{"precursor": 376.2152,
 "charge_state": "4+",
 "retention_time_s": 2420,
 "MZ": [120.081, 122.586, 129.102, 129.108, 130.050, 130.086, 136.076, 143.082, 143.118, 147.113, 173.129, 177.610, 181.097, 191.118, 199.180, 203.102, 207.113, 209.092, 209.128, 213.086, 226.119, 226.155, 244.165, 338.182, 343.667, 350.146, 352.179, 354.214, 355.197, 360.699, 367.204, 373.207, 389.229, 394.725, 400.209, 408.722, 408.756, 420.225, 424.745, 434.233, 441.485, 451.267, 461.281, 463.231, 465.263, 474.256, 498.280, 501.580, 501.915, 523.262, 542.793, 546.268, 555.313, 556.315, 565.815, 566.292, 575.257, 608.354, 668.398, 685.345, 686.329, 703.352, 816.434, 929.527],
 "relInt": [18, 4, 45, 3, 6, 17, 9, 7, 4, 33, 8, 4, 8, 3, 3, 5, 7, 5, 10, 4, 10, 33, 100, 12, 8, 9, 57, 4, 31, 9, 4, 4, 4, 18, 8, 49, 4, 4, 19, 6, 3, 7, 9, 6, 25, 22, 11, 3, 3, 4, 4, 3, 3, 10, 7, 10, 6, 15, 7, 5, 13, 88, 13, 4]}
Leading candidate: KPQPDHILVTEPK
Probability: 0.99
PTMs: none | Chemical formula: C68H112N18O20 | Calculated monoisotopic mass: 1500.8300 Da | Mass error: +1.1 ppm | Share of listed intensity explained: 75% | Observed mass: 1500.832 Da
Fragment assignments: 147.113: y1, 244.165: y2, 122.586: y2++, 373.207: y3, 474.256: y4, 226.155: b2, 354.214: b3, 177.610: b3++, 451.267: b4, 566.292: b5, 703.352: b6, 352.179: b6++, 816.434: b7, 408.722: b7++, 929.527: b8, 465.263: b8++, 129.102: y1-H2O, 130.086: y1-NH3, 355.197: y3-H2O, 555.313: y5-H2O, 668.398: y6-H2O, 565.815: y10-H2O++, 209.128: b2-NH3, 685.345: b6-H2O, 686.329: b6-NH3, 343.667: b6-NH3++, 400.209: b7-NH3++, 556.315: b10-H2O++, 213.086: internal PD, 226.119: internal PQ, 350.146: internal PDH, 463.231: internal PDHI, 575.257: internal PQPDH

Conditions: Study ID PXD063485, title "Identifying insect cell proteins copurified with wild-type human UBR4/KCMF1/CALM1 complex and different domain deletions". The sample analysed here came from Trichoplusia ni. Sample details: strain: High Five cells; material: purified recombinant human UBR4/KCMF1/CALM1 complex with copurified insect proteins; extract: HisTrap affinity and size-exclusion purification. Digestion enzyme: trypsin. Recorded with HCD fragmentation (instrument: Orbitrap Exploris 480).